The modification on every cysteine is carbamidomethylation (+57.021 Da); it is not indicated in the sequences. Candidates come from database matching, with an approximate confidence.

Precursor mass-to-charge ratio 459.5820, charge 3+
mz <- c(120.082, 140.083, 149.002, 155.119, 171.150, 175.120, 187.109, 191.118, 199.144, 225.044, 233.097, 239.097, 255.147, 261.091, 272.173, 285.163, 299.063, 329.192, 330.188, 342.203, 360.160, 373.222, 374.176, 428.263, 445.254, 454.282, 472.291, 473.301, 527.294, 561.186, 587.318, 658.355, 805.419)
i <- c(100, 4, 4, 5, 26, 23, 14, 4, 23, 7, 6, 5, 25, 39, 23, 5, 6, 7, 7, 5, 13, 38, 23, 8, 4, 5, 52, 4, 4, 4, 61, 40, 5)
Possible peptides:
* VVMELFADVTPR: 99%
Mods: none
Intensity explained: 85%
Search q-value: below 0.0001
Taxon: Arabidopsis thaliana
Explained peaks:
  175.120 y1
  272.173 y2
  373.222 y3
  472.291 y4
  587.318 y5
  658.355 y6
  805.419 y7
  199.144 b2
  330.188 b3
  255.147 y2-NH3
  454.282 y4-H2O
  171.150 a2
  233.097 int. ME-CO
  261.091 int. ME
  360.160 int. VME
  374.176 int. MEL
  120.082 immonium F

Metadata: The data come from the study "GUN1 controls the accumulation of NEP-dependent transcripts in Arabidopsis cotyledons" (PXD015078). Sample source (organism): Arabidopsis thaliana. Experimental condition: strain: Col-0; genotype: wild type; material: seedlings (cotyledons); treatment: lincomycin; time: 6 days after sowing; extract: soluble protein fraction. The digest was prepared with trypsin. Instrument: Q Exactive.